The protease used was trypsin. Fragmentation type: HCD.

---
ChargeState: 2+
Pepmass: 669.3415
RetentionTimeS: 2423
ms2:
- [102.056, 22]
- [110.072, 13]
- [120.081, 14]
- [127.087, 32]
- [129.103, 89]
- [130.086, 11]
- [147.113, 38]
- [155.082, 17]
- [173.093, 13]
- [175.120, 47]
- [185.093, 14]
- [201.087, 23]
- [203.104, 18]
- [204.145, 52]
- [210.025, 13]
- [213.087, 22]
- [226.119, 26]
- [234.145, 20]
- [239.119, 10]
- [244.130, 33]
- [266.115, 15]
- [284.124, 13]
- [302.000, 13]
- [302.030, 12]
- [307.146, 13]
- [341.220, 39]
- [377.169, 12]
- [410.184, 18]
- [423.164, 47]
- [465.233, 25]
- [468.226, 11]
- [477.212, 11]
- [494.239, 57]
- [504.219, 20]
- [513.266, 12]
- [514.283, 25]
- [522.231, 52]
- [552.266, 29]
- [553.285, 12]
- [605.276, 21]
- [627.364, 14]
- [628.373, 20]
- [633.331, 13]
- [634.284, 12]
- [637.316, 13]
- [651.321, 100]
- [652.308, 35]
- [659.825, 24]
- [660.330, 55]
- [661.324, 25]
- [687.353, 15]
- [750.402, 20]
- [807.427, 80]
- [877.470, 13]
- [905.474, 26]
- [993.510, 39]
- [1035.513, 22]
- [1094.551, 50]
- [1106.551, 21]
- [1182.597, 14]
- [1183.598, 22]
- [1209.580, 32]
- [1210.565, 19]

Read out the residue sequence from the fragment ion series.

Neutral precursor mass: 1336.668 Da, from m/z 669.3415 at charge 2+.

y ions, from the C-terminus, starting at water plus a proton (19.018):
y1 147.113: +128.095 = K
y2 234.145: +87.032 = S
y ion 465.233: +231.088 = a stretch of undetermined residues
y ion 552.266: +87.033 = S
y ion 750.402: +198.136 = a mass that would fit V + V
y ion 807.427: +57.025 = G
y ion 993.510: +186.083 = W
y ion 1094.551: +101.041 = T
y ion 1209.580: +115.029 = D
End of the y ladder to MH+: 128.10 = K

Take a proton (1.007) as the start and read the b series from the N-terminus:
b2 244.130: +243.123 = a gap that could be D + K, or R + S
b ion 687.353: +443.223 = a stretch of undetermined residues

Joining the ladders at b 687.353 and y 750.402: 99.07 = V
Joining the ladders at b 687.353 and y 552.266: 99.06 = V

Combined: KDTWGVVS<231.088>SK. These steps give only the mass of each gap.

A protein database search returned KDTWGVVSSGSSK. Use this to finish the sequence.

- SGS: calculated 231.086, observed 231.088
The peptide's calculated mass is 1336.662 Da.

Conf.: 99%
Explained peaks:
y(1)-18 129.103
y(1)-17 130.086
y(1) 147.113
b(2)-18 226.119
y(2) 234.145
b(2) 244.130
y(5) 465.233
y(6) 552.266
y(7)-18 633.331
prec-18^2+ 660.330
b(6) 687.353
y(8) 750.402
y(9) 807.427
y(10) 993.510
y(11) 1094.551
y(12) 1209.580